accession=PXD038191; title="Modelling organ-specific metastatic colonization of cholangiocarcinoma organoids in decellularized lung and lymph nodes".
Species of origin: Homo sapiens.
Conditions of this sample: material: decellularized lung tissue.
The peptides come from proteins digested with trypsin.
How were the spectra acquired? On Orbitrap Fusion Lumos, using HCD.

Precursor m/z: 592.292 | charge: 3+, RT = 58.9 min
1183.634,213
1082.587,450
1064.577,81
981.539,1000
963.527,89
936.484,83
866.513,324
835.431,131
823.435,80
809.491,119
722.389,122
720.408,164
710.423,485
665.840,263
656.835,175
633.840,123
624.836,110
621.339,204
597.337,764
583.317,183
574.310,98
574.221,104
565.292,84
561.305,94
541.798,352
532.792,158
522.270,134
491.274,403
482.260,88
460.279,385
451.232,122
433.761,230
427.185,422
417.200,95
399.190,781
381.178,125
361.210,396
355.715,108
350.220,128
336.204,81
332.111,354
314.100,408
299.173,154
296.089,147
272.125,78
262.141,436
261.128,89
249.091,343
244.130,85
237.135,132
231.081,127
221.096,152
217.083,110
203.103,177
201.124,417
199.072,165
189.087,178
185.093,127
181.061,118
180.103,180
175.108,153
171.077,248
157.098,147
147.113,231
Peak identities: 147.113 -> y1 | 262.141 -> y2 | 361.210 -> y3 | 460.279 -> y4 | 597.337 -> y5 | 299.173 -> y5++ | 710.423 -> y6 | 355.715 -> y6++ | 809.491 -> y7 | 866.513 -> y8 | 433.761 -> y8++ | 981.539 -> y9 | 491.274 -> y9++ | 1082.587 -> y10 | 541.798 -> y10++ | 1183.634 -> y11 | 665.840 -> y12++ | 722.389 -> y13++ | 217.083 -> b2 | 332.111 -> b3 | 244.130 -> y2-H2O | 963.527 -> y9-H2O | 1064.577 -> y10-H2O | 532.792 -> y10-H2O++ | 583.317 -> y11-H2O++ | 633.840 -> y12-CH4SO++ | 656.835 -> y12-H2O++ | 199.072 -> b2-H2O | 314.100 -> b3-H2O | 427.185 -> b4-H2O | 574.221 -> b5-H2O | 189.087 -> a2 | 157.098 -> int. GV | 175.108 -> int. TT-CO | 185.093 -> int. TT-H2O | 203.103 -> int. TT | 221.096 -> int. M[+15.9949]T-CO | 231.081 -> int. M[+15.9949]T-H2O | 237.135 -> int. HV | 249.091 -> int. M[+15.9949]T | 261.128 -> int. IM[+15.9949] | 272.125 -> int. N[+0.9840]GV | 336.204 -> int. HVV | 350.220 -> int. VIH | 451.232 -> int. HVVD
Sequence: ESDIM[+15.9949]TTN[+0.9840]GVIHVVDK
Confidence: 0.99
Calculated monoisotopic mass: 1773.8455 Da
Bond coverage: 14 of 15
Protein: Periostin (POSTN, Q15063)
Position in protein: 611-626
Taxon: Homo sapiens
Neutral mass: 1773.854 Da